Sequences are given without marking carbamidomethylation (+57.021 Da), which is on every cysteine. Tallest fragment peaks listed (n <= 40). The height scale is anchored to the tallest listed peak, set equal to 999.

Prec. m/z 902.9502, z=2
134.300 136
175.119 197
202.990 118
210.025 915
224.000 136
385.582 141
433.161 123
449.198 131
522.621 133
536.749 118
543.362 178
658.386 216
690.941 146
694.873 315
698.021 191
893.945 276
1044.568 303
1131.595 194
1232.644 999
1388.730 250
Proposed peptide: EASEGVTSEEKDAALLR
Probability: 0.90
Molecular formula: C74H125N21O31; Mass error: +0.4 ppm; Intensity explained: 56%; Neutral mass: 1803.886 Da; Stretches of unproven order: E1-E4, G5-V6, E9-K11, A13-L16
Labelled peaks:
175.119	y1
543.362	y5
658.386	y6
1044.568	y9
1131.595	y10
1232.644	y11
1388.730	y13
694.873	y13(2+)
893.945	p-H2O(2+)

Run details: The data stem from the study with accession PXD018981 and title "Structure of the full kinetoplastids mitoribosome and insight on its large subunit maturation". Organisms in this study: Leishmania tarentolae and Trypanosoma cruzi cruzi. The protease used was trypsin. The instrument in this experiment was Q Exactive.